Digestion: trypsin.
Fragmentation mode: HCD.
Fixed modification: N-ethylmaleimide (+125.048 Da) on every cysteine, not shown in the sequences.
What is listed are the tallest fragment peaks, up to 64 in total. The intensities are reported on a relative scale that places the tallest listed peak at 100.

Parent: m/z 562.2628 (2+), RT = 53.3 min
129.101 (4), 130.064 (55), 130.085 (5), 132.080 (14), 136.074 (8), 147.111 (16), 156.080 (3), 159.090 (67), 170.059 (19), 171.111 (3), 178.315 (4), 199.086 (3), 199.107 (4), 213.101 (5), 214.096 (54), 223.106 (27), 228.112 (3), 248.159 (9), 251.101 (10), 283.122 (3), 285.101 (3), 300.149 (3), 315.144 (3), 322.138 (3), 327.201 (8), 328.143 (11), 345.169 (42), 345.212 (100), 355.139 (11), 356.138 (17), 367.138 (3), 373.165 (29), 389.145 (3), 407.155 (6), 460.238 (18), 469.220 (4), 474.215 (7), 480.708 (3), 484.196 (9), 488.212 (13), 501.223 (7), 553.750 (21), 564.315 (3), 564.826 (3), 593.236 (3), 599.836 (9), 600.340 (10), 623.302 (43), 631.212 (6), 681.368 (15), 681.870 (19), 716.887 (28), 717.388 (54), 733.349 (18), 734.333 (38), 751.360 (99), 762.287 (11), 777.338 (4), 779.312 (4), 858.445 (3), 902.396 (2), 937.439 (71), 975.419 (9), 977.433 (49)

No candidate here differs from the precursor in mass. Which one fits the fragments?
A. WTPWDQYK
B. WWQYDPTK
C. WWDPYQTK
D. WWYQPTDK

Option B: WWQYDPTK. Totals of matched b and y ions: 4 for A, 11 for B, 7 for C and 7 for D.

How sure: 0.99
Marked peaks:
  129.101 y1-H2O
  130.085 y1-NH3
  136.074 imm. Y
  147.111 y1
  159.090 imm. W
  171.111 PT-CO internal
  199.107 PT internal
  248.159 y2
  315.144 WQ internal
  327.201 y3-H2O
  345.169 a2
  345.212 y3
  373.165 b2
  407.155 QYD internal
  460.238 y4
  469.220 y7(2+)
  484.196 b3-NH3
  501.223 b3
  553.750 precursor-NH3(2+)
  593.236 WQYD internal
  623.302 y5
  733.349 y6-H2O
  734.333 y6-NH3
  751.360 y6
  762.287 b5-NH3
  779.312 b5
  937.439 y7